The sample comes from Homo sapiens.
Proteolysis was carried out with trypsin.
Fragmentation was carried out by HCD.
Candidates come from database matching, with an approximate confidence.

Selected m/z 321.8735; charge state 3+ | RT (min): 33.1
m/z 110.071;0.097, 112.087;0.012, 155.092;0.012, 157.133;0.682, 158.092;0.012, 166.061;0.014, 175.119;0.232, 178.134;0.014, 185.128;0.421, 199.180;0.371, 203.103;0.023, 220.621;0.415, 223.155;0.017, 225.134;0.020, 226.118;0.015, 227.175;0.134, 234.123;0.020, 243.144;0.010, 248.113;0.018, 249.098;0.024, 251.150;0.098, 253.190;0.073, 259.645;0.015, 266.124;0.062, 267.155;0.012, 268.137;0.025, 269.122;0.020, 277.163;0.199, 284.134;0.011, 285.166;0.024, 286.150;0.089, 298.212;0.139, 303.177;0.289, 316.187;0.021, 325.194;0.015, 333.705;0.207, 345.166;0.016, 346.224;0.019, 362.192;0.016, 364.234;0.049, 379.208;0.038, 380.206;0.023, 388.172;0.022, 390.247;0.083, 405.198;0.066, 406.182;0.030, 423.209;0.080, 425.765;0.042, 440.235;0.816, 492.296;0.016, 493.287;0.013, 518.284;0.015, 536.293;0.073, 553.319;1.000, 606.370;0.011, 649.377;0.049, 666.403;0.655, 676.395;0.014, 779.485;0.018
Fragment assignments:
553.319 y4
440.235 y3
157.133 a2
666.403 y5
185.128 b2
220.621 y3++
199.180 int(LL-CO)
303.177 y2
175.119 y1
333.705 y5++
277.163 y4++
298.212 b3
227.175 int(LL)
251.150 int(LH)
110.071 H immonium
286.150 y2-NH3
390.247 y6++
423.209 y3-NH3
536.293 y4-NH3
266.124 int(HQ)
364.234 int(LLH)
649.377 y5-NH3
425.765 y7++
379.208 int(LHQ)
285.166 y2-H2O
779.485 y6
223.155 int(LH-CO)
325.194 y5-NH3++
112.087 R-NH3 immonium
158.092 y1-NH3
Suggested sequence: IALLLHQR
Probability correct: 0.99
Next best: -
Elemental formula: C44H78N14O10; Monoisotopic mass: 962.6025 Da; Mass error: -4.0 ppm; Taxon: Homo sapiens; Precursor neutral mass: 962.599 Da